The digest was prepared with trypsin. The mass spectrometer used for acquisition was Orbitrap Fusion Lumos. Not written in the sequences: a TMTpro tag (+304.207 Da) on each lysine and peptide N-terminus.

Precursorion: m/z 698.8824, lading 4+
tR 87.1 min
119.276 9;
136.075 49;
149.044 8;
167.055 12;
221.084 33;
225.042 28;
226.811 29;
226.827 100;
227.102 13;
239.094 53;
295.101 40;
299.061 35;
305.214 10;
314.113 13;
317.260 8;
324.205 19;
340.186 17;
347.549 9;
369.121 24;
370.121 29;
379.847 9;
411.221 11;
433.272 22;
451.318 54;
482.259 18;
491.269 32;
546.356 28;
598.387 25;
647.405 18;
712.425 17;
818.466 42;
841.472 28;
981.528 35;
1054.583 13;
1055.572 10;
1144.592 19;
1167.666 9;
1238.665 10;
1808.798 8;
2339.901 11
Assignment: QITGNYYPELAALNVENFK (high, 99%)
Mods: only the fixed ones
Formula: C116[13C]14H200N26[15N]4O37
Precursor error: -1.3 ppm
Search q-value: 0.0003
What each peak is:
* 136.08 = immonium Y
* 305.21 = cleaved tag
* 340.19 = int PEL
* 411.22 = int PELA
* 433.27 = b1
* 451.32 = y1
* 482.26 = int PELAA
* 546.36 = b2
* 598.39 = y2
* 647.41 = b3
* 712.43 = y3
* 818.47 = b5
* 841.47 = y4
* 981.53 = b6
* 1054.58 = y6
* 1144.59 = b7
* 1167.67 = y7